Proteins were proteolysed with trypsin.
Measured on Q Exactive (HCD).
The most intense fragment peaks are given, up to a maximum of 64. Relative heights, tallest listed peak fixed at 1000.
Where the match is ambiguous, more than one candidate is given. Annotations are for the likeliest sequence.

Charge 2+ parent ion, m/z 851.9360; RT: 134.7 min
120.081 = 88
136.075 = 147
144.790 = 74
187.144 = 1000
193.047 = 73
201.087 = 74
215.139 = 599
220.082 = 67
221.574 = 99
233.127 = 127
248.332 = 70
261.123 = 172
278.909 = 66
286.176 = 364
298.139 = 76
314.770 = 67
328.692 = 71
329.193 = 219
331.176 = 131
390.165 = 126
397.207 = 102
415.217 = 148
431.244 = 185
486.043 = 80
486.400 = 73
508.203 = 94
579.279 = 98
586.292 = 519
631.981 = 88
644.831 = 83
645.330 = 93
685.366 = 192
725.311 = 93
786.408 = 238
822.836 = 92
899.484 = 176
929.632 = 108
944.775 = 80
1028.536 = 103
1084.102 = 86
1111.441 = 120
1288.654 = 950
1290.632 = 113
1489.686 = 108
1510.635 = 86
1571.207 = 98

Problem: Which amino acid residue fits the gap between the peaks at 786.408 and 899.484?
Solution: The observed gap, 113.076, agrees with the residue mass of leucine or isoleucine (L/I), 113.084.

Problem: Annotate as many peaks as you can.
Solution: 329.193: y3 | 586.292: y6 | 685.366: y7 | 786.408: y8 | 899.484: y9 | 1028.536: y10 | 1288.654: y12 | 644.831: y12++ | 215.139: b2 | 286.176: b3 | 415.217: b4 | 397.207: b4-H2O | 187.144: a2 | 201.087: int AE | 233.127: int PY-CO | 261.123: int PY | 298.139: int AEP | 390.165: int EPY | 136.075: Y immonium | 645.330: y12++ isotope

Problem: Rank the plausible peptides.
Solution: TIAEPYELTVGAEPGR
Certainty: 99%

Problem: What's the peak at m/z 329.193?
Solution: The signal at m/z 329.193 corresponds to y3, namely the last 3 residues (PGR), charge 1+.

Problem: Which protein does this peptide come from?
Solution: peptidylprolyl isomerase (A0A7I4CP43), residues 222 to 237; it is shared, with other genes numbering 1.

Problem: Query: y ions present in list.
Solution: y3, y6, y7, y8, y9, y10 and y12.